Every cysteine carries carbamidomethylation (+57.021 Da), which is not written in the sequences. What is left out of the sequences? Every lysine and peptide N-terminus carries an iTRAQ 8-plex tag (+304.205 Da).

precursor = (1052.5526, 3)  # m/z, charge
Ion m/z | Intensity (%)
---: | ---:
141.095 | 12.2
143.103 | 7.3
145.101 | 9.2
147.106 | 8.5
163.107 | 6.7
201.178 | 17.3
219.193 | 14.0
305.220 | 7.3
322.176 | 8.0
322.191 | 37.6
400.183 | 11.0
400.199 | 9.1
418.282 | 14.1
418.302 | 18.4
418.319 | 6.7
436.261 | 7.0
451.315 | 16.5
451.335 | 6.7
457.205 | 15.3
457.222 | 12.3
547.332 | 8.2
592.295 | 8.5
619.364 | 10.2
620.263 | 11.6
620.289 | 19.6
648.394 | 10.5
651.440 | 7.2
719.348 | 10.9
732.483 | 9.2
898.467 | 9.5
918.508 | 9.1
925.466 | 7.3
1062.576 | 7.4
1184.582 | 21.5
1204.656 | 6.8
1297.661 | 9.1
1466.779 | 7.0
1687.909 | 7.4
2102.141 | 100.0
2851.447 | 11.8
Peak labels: {"y1 +K": 451.32, "y3 +LS": 651.44, "y20 2+": 1297.66, "b1 +L": 418.30, "b4 +SGG": 619.36}
Interpretation: LSGGINQQGIDHYNSLFNELLSK
Probability: 60%
Competing matches: none
Neutral mass: 3154.636 Da

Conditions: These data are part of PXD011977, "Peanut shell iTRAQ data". This one is from Arachis hypogaea. Sample conditions: run type: fraction series; material: shell; extract: high-pH reversed-phase peptide fraction; itraq channels: mixed treatment conditions. Digestion: trypsin. MS used: TripleTOF 5600.